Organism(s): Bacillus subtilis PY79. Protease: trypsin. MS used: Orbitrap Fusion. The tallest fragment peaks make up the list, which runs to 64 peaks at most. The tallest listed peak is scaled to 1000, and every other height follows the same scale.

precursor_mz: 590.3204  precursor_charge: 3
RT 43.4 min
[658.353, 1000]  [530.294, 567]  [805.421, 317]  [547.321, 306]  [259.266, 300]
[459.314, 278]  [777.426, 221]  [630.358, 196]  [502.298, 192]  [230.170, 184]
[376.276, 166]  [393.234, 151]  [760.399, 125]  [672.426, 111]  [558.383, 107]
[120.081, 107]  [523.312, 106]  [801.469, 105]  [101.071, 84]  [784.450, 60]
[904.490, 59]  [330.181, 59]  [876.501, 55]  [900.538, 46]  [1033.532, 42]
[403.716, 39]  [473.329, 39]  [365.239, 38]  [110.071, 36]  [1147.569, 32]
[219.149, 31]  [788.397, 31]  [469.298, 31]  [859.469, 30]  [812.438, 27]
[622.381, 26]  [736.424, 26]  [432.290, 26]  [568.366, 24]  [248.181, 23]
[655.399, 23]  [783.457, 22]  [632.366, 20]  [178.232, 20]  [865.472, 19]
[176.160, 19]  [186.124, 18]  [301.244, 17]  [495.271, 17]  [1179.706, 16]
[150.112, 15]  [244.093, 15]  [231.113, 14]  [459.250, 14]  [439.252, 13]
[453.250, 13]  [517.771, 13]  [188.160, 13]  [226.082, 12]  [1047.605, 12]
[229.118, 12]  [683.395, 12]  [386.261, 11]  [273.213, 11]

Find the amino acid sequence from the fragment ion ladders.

The precursor appears at m/z 590.3204 with charge 3+; its neutral mass is 1767.939 Da.

y series, reading in from the C-terminus, initial value water plus a proton (19.018):
y1 376.276: +357.258 = K(+229.16)
y2 523.312: +147.036 = M(+15.99)
y3 622.381: +99.069 = V
y4 736.424: +114.043 = N
y5 865.472: +129.048 = E
Last y -> MH+ (whole peptide): 903.47 = a gap, left open

Stepping through the b ions from the N-terminus, beginning from a proton (1.007):
b1 393.234: +392.227 = Y with the terminal +229.16
b2 530.294: +137.060 = H
b3 658.353: +128.059 = Q
b4 805.421: +147.068 = F
b5 904.490: +99.069 = V
b6 1033.532: +129.042 = E
b7 1147.569: +114.037 = N
Gap from the last b ion to MH+ - H2O: 603.37 = a gap, left open

The spectrum is assigned to [TMT6plex]-YHQFVENVM[Oxidation]K[TMT6plex], calculated mass 1767.938 Da.

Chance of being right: 99%
Annotated peaks: Imm-Q 101.071; Imm-H 110.071; Imm-F 120.081; EN-H2O internal 226.082; VE internal 229.118; intact tag 230.170; EN internal 244.093; a1 365.239; y1 376.276; b1 393.234; y2-CH4SO 459.314; a2 502.298; y2 523.312; b2 530.294; y3-CH4SO 558.383; y3 622.381; a3 630.358; b3 658.353; y4-CH4SO 672.426; y4 736.424; a4 777.426; b4-NH3 788.397; y5-CH4SO 801.469; b4 805.421; y5 865.472; a5 876.501; y6-CH4SO 900.538; b5 904.490; b6 1033.532; y7-CH4SO 1047.605; b7 1147.569